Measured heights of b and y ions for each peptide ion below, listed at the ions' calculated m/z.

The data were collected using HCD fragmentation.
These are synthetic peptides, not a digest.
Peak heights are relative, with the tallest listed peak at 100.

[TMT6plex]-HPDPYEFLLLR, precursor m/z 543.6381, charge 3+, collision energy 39
175.119 20 y1
184.118 4 b1^2
232.645 3 b2^2
288.203 9 y2
290.158 100 b3^2
331.223 7 y5^2
338.684 14 b4^2
367.229 92 b1
401.287 19 y3
420.216 3 b5^2
464.282 2 b2
484.737 6 b6^2
514.371 21 y4
525.803 3 y8^2
558.272 1 b7^2
579.309 79 b3
661.440 39 y5
676.362 4 b4
790.482 44 y6
839.425 2 b5
953.545 22 y7
968.468 2 b6
1050.598 23 y8
1165.625 1 y9

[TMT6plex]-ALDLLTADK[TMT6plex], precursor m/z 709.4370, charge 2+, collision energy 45
301.207 44 b1
376.276 43 y1
414.291 13 b2
491.303 9 y2
529.318 100 b3
562.340 9 y3
642.402 26 b4
663.387 11 y4
755.486 10 b5
776.472 5 y5
856.534 3 b6
889.556 4 y6
1004.583 1 y7
1042.598 2 b8

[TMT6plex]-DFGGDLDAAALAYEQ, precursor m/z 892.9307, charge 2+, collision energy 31
147.076 71 y1
276.119 29 y2
345.197 10 b1
439.182 26 y3
510.219 14 y4
549.287 5 b3
606.308 5 b4
623.304 5 y5
721.335 48 b5
834.419 17 b6
949.446 67 b7
1020.484 43 b8
1091.521 57 b9
1162.558 100 b10
1275.642 45 b11
1346.679 43 b12
1509.742 7 b13

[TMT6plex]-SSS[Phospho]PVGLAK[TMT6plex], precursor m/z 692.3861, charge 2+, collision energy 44
317.202 91 b1
376.276 100 y1
404.234 43 b2
447.313 84 y2
534.289 4 y8^2
560.397 25 y3
617.418 83 y4
716.487 13 y5
767.354 2 b5
813.540 58 y6

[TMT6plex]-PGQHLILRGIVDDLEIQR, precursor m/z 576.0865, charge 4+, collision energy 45
175.119 59 y1
303.178 20 y2
325.185 28 b4^2
381.727 11 b5^2
384.244 36 b2
416.262 34 y3
438.269 10 b6^2
512.303 100 b3
545.304 30 y4
572.861 3 b8^2
601.372 7 b9^2
649.362 23 b4
657.914 7 b10^2
658.388 33 y5
713.904 5 y12^2
762.446 8 b5
764.962 8 b12^2
770.446 13 y13^2
773.415 16 y6
822.475 21 b13^2
826.988 7 y14^2
875.530 5 b6
888.442 11 y7
895.518 3 y15^2
987.511 8 y8
1157.616 8 y10

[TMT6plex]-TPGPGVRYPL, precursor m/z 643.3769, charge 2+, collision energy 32
229.155 26 y2
331.218 100 b1
392.218 6 y3
401.235 3 y7^2
447.772 36 b7^2
478.272 7 y9^2
485.292 7 b3
529.303 15 b8^2
548.319 3 y4
577.830 3 b9^2
639.366 4 b5
738.435 3 b6
801.462 3 y7
858.483 3 y8
955.536 45 y9
1057.599 2 b8

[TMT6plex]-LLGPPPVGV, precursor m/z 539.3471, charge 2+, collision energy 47
118.086 2 y1
175.108 2 y2
343.254 8 b1
456.338 5 b2
468.282 1 y5
513.360 100 b3
610.413 2 b4

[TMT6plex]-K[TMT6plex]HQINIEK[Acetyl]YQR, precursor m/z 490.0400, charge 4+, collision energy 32
175.119 10 y1
233.624 2 y3^2
242.167 1 b2^3
284.853 26 b3^3
294.218 3 b1^2
303.178 12 y2
318.677 4 y4^2
322.548 11 b4^3
360.562 60 b5^3
362.747 44 b2^2
398.257 5 b6^3
426.776 71 b3^2
439.740 2 y6^2
441.271 1 b7^3
466.241 34 y3
483.318 30 b4^2
540.340 100 b5^2
587.428 2 b1
596.882 17 b6^2
636.346 41 y4
661.403 17 b7^2
746.456 2 b8^2
765.389 28 y5
878.473 6 y6
992.516 6 y7

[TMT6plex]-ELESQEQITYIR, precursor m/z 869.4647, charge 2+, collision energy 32
175.119 75 y1
288.203 10 y2
359.213 100 b1
451.266 14 y3
472.297 44 b2
552.314 21 y4
601.339 77 b3
665.398 12 y5
688.371 24 b4
793.457 39 y6
816.430 39 b5
922.499 17 y7
945.473 51 b6
1050.558 13 y8
1073.531 57 b7
1137.590 59 y9
1186.615 27 b8
1266.632 40 y10
1287.663 17 b9
1379.717 48 y11
1450.726 8 b10
1563.810 20 b11

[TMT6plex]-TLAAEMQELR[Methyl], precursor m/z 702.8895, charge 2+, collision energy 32
189.135 58 y1
302.219 100 y2
331.218 52 b1
431.261 3 y3
444.302 38 b2
515.339 35 b3
559.320 4 y4
586.376 24 b4
690.360 26 y5
715.419 68 b5
819.403 9 y6
846.459 19 b6
890.440 20 y7
961.477 28 y8
974.518 16 b7
1074.561 24 y9
1103.560 51 b8
1216.645 14 b9

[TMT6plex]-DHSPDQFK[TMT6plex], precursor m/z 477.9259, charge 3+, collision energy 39
241.632 41 b2^2
262.176 3 y2^2
285.148 22 b3^2
333.674 5 b4^2
345.197 68 b1
376.276 100 y1
391.188 27 b5^2
432.245 4 y5^2
455.217 4 b6^2
482.256 76 b2
523.344 81 y2
569.288 64 b3
651.403 36 y3
766.430 29 y4
781.368 14 b5
863.482 9 y5
909.426 2 b6

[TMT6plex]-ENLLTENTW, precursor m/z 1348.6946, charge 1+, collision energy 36
359.213 36 b1
473.256 100 b2
586.340 94 b3
699.424 51 b4
800.472 23 b5
929.514 14 b6
1043.557 13 b7